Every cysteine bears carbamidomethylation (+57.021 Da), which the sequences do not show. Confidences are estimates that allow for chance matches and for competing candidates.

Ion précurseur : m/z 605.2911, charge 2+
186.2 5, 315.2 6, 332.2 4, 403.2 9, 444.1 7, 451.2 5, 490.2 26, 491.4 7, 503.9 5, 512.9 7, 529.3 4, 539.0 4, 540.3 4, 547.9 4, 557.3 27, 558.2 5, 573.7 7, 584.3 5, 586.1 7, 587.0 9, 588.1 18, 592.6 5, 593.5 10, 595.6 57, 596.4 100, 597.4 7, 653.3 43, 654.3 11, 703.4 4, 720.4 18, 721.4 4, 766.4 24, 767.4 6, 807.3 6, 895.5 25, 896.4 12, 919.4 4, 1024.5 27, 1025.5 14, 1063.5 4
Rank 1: NAEELYSANAK
Conf.: 99%
Also possible: none
Mods: none; Molecular formula: C51H80N14O20; Calculated monoisotopic mass: 1208.5673 Da; Explained intensity: 73%; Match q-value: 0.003; Organism: Ceratopteris richardii; Residues whose order the peaks leave open: N1-A2, N9-A10
Explained peaks: y3 (332.2) | y4 (403.2) | y5 (490.2) | y6 (653.3) | y7 (766.4) | y8 (895.5) | y9 (1024.5) | y9^2 (512.9) | b2 (186.2) | b4 (444.1) | b5 (557.3) | b6 (720.4) | b7 (807.3) | b10 (1063.5) | b5-NH3 (540.3) | b6-NH3 (703.4) | a5 (529.3) | parent-H2O^2 (596.4) | y5 isotope (491.4) | b5 isotope (558.2) | y6 isotope (654.3) | b6 isotope (721.4) | y7 isotope (767.4) | y8 isotope (896.4) | y9 isotope (1025.5)

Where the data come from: The sample derives from Ceratopteris richardii. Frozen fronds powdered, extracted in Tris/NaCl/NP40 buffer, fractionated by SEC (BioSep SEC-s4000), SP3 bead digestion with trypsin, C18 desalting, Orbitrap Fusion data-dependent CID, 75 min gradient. Digestion protease: trypsin. Acquisition was done on Orbitrap Fusion. Fragment masses are of low resolution, good to about 0.5 m/z.